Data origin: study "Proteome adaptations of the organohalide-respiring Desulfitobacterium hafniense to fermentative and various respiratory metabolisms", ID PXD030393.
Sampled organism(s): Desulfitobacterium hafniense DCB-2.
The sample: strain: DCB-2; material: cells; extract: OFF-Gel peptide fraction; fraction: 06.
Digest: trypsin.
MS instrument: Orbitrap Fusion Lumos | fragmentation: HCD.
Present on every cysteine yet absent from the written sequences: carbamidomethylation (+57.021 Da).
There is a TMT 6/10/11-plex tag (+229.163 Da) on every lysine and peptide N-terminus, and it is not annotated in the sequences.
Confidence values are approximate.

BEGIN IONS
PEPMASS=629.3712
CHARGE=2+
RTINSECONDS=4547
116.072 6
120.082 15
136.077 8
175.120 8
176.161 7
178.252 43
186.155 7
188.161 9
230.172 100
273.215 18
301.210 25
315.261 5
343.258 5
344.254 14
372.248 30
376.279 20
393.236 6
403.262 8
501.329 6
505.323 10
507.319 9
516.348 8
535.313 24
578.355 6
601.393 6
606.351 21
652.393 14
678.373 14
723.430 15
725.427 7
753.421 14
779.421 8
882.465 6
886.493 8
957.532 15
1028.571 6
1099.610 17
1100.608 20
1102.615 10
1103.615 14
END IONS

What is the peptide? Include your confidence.
AAYAFEK (prob. 0.99)

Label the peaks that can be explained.
376.279 [y1], 505.323 [y2], 652.393 [y3], 723.430 [y4], 886.493 [y5], 957.532 [y6], 301.210 [b1], 372.248 [b2], 535.313 [b3], 606.351 [b4], 753.421 [b5], 882.465 [b6], 273.215 [a1], 344.254 [a2], 507.319 [a3], 578.355 [a4], 725.427 [a5], 120.082 [F immonium], 136.077 [Y immonium], 230.172 [tag ion]

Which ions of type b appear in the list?
b1, b2, b3, b4, b5 and b6.

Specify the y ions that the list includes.
y1, y2, y3, y4, y5 and y6.

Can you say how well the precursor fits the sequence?
Calculated m/z: 629.3658; error: +8.6 ppm.